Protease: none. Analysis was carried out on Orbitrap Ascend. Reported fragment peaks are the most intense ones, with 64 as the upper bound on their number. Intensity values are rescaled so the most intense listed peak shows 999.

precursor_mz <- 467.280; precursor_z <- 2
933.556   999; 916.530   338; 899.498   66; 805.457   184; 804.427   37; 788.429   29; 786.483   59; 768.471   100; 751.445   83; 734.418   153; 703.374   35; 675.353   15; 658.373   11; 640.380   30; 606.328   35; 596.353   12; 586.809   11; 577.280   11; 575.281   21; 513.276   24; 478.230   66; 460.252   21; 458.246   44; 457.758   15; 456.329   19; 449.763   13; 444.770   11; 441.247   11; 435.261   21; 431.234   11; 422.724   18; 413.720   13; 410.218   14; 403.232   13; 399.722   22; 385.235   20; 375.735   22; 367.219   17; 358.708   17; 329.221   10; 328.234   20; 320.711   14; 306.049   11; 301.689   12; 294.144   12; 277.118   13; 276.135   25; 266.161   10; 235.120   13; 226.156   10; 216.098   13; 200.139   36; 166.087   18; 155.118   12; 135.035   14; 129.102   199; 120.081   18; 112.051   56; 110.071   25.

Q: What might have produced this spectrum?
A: KAKKPSQF 0.99

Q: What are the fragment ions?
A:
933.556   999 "prec"; 916.530   338 "?"; 899.498   66 "?"; 805.457   184 "y7"; 804.427   37 "?"; 788.429   29 "y7-NH3"; 786.483   59 "?"; 768.471   100 "b7"; 751.445   83 "b7-NH3"; 734.418   153 "y6"; 703.374   35 "?"; 675.353   15 "?"; 658.373   11 "?"; 640.380   30 "?"; 606.328   35 "y5"; 596.353   12 "?"; 586.809   11 "?"; 577.280   11 "?"; 575.281   21 "?"; 513.276   24 "?"; 478.230   66 "y4"; 460.252   21 "?"; 458.246   44 "?"; 457.758   15 "?"; 456.329   19 "b4"; 449.763   13 "?"; 444.770   11 "?"; 441.247   11 "internal KPSQ"; 435.261   21 "?"; 431.234   11 "?"; 422.724   18 "?"; 413.720   13 "?"; 410.218   14 "?"; 403.232   13 "y7++"; 399.722   22 "?"; 385.235   20 "?"; 375.735   22 "b7-H2O++"; 367.219   17 "?"; 358.708   17 "y6-H2O++"; 329.221   10 "?"; 328.234   20 "b3"; 320.711   14 "b6++"; 306.049   11 "?"; 301.689   12 "?"; 294.144   12 "y2"; 277.118   13 "y2-NH3"; 276.135   25 "y2-H2O"; 266.161   10 "?"; 235.120   13 "?"; 226.156   10 "?"; 216.098   13 "?"; 200.139   36 "b2"; 166.087   18 "y1"; 155.118   12 "?"; 135.035   14 "?"; 129.102   199 "?"; 120.081   18 "F immonium"; 112.051   56 "?"; 110.071   25 "?".

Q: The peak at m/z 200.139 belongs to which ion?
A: Ion b2 is the peak at m/z 200.139: the first 2 residues (KA), charge 1+.

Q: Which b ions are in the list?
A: b2, b3, b4, b6 and b7.

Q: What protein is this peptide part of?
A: Transmembrane protein 131 (TMEM131, Q92545), residues 397 to 404.

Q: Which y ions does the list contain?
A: y1, y2, y4, y5, y6 and y7.